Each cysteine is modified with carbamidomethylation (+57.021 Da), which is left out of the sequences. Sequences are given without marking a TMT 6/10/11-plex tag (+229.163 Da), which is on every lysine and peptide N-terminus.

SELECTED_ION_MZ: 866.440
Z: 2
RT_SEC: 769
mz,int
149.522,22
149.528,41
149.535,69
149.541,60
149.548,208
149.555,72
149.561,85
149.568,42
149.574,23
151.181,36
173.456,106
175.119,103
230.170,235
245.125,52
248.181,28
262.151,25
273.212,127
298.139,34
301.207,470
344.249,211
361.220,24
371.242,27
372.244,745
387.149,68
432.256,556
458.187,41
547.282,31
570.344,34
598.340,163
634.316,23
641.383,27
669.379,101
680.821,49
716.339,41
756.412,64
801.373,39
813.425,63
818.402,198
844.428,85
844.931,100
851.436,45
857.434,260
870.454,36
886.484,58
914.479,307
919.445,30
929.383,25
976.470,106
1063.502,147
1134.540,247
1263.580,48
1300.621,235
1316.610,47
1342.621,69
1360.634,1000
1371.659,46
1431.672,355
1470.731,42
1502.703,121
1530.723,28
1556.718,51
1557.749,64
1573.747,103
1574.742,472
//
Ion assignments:
mz,ion
175.119,y1
262.151,y2
361.220,y3
432.256,y4
547.282,y5
634.316,y6
818.402,y8
919.445,y9
976.470,y10
1063.502,y11
1134.540,y12
1263.580,y13
1360.634,y14
680.821,y14 2+
1431.672,y15
716.339,y15 2+
301.207,b1
372.244,b2
598.340,b4
669.379,b5
756.412,b6
813.425,b7
914.479,b8
1300.621,b12
1371.659,b13
1470.731,b14
1557.749,b15
245.125,y2-NH3
801.373,y8-NH3
1342.621,y14-H2O
273.212,a1
344.249,a2
570.344,a4
641.383,a5
886.484,a8
857.434,precursor-H2O 2+
298.139,internal APE
387.149,internal PSSD
458.187,internal PSSDA
230.170,tag ion
Matches:
1. AAPEASGTPSSDAVSR (near certain)
Intensity explained: 77%
Backbone bonds with an ion: 14 of 15
Source protein: Coronin-1A (CORO1A, P31146)
Location: 417-432
Precursor neutral mass: 1730.865 Da

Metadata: Derived from Homo sapiens. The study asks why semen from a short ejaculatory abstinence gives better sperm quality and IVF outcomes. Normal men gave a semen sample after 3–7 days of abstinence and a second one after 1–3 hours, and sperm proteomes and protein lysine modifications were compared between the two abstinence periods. Recorded for this sample: material: sperm from semen; clinical group: normal. Proteins were subjected to digestion with trypsin. Instrument: Orbitrap Fusion; fragmentation: HCD.